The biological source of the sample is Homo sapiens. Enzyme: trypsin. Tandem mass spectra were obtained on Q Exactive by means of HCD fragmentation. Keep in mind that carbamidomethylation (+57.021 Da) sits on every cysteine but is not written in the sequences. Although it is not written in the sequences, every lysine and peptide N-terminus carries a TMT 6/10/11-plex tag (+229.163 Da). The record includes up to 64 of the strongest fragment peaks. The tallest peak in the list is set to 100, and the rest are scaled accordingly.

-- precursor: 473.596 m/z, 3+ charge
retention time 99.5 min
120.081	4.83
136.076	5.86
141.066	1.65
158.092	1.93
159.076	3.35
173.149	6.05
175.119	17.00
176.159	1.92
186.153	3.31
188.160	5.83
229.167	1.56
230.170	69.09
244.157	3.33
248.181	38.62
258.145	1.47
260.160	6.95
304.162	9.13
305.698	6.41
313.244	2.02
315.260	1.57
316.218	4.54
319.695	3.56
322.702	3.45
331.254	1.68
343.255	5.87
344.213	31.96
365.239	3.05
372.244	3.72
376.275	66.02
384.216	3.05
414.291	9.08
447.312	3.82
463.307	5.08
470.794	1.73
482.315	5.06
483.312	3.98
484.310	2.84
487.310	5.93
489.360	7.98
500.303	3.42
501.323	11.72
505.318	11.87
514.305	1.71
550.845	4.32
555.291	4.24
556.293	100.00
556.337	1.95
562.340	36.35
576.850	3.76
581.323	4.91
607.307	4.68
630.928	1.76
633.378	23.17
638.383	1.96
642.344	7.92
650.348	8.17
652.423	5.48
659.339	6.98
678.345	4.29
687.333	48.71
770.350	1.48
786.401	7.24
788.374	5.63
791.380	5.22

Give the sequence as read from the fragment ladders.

Converting the precursor at m/z 473.596 (3+) to neutral mass gives 1417.766 Da.

y ladder, starting at 19.018 for water plus a proton, read from the C-terminus:
y1 376.275: +357.257 = K(+229.16)
y2 505.318: +129.043 = E
y3 562.340: +57.022 = G
y4 633.378: +71.038 = A
MH+ - last y ion: 785.40 = a gap, not read here

b series from the N-terminal end, starting value H+ (1.007):
b1 344.213: +343.206 = N with the terminal +229.16
b3 556.293: +212.080 = a gap, perhaps D + P
b4 687.333: +131.040 = M
b5 786.401: +99.068 = V

Together the steps give N[212.080 Da]MVAGEK, with each open stretch written as its mass.

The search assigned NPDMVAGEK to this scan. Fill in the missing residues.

212.080: PD, 212.080 by calculation
Its calculated mass is 1417.764 Da, and the precursor gives 1417.766.

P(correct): 0.99
What each peak is:
tag ion: 230.170
y2-H2O^2: 244.157
a1: 316.218
b1: 344.213
y1: 376.275
y2-H2O: 487.310
y2: 505.318
b3: 556.293
y3: 562.340
y4: 633.378
a4: 659.339
b4: 687.333
b5: 786.401